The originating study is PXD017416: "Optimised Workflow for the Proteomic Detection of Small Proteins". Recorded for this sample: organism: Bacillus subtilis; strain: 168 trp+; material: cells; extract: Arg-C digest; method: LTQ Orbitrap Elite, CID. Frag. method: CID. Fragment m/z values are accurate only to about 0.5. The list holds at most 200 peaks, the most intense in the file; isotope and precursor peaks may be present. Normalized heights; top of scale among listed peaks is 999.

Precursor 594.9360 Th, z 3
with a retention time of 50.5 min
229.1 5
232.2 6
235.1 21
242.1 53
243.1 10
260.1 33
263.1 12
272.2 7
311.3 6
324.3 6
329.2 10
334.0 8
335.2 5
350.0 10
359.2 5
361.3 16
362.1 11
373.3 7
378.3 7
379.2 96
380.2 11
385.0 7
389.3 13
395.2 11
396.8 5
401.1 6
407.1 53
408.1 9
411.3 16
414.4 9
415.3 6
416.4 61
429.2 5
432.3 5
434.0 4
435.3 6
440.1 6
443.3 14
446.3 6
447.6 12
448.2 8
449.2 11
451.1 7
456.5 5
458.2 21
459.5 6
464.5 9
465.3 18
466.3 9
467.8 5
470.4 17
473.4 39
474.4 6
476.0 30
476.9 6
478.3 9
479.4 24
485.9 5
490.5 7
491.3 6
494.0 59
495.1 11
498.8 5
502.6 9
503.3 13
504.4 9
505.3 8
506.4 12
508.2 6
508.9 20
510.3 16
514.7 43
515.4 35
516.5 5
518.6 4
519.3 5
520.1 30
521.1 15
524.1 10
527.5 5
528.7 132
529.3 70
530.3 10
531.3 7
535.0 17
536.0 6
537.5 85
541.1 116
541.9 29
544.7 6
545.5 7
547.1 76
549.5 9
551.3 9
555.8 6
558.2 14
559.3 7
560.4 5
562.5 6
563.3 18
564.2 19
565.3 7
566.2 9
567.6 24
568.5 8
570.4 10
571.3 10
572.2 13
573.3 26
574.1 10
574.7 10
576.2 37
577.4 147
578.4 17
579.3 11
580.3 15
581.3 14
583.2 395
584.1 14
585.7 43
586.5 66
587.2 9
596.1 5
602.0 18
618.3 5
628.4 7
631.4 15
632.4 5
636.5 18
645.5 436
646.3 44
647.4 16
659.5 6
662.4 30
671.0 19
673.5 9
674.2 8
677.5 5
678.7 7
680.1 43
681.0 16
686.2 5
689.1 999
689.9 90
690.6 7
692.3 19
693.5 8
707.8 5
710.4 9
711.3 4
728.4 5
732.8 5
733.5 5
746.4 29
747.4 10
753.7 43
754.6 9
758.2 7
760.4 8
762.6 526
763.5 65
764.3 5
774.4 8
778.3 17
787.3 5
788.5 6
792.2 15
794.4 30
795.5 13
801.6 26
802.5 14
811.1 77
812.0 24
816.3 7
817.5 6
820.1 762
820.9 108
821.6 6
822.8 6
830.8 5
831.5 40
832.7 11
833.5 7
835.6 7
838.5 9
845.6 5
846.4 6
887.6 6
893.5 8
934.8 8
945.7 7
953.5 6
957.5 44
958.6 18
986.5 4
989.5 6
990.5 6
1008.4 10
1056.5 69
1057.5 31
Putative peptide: GSDFSSEQNPSHVYTK (99%)
Modified residues: none; Chemical formula: C76H111N21O29; Explained intensity: 51%; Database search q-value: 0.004
Peaks accounted for:
- 242.1: b3-H2O
- 260.1: b3
- 379.2: a4
- 407.1: b4
- 408.1: b4 isotope
- 416.4: y7++
- 473.4: y8++
- 528.7: y9-H2O++ or y9-NH3++
- 537.5: y9++
- 541.1: y14-H2O+++
- 645.5: y11++
- 689.1: y12++
- 762.6: y13++
- 820.1: y14++
- 831.5: y7
- 832.7: y7 isotope